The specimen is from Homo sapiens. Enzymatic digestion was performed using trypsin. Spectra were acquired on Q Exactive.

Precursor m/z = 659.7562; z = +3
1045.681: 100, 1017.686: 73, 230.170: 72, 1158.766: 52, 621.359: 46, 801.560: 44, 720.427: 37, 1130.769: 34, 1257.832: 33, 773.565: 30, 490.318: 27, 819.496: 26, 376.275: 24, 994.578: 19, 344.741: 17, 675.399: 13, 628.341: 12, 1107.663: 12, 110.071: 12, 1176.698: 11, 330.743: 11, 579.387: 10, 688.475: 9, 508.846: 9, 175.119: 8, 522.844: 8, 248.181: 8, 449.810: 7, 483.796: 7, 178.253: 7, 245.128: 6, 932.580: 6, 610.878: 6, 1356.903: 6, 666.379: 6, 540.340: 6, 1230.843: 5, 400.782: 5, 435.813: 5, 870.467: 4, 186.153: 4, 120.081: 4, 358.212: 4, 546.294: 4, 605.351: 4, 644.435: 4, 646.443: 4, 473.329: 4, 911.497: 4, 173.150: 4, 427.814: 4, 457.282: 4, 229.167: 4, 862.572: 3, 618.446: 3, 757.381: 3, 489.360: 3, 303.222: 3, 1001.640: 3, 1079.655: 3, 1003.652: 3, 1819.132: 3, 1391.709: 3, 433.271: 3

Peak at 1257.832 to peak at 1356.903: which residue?
The interval measures 99.071 and matches valine (V), residue mass 99.068.

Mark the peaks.
y1 at 376.28, y2 at 490.32, y3 at 621.36, y4 at 720.43, y5 at 819.50, y6 at 932.58, y7 at 1079.66, y8 at 1176.70, b2 at 688.48, b2^2 at 344.74, b3 at 801.56, b4^2 at 449.81, b5 at 1045.68, b6 at 1158.77, b7 at 1257.83, b8 at 1356.90, a1 at 303.22, a3 at 773.57, a5 at 1017.69, a6 at 1130.77, internal PF at 245.13, internal LPF at 358.21, internal PFIV at 457.28, F immonium at 120.08, cleaved tag at 230.17

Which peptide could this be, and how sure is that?
(+229.16)-TK(+229.16)LPFIVVMNK(+229.16)
Probability correct: 99%
Other possibilities: none in contention

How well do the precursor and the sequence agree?
Theory gives m/z 659.7561; the error is then +0.1 ppm.

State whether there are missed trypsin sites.
Count: 1. Location: after K2.

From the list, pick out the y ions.
y1, y2, y3, y4, y5, y6, y7 and y8.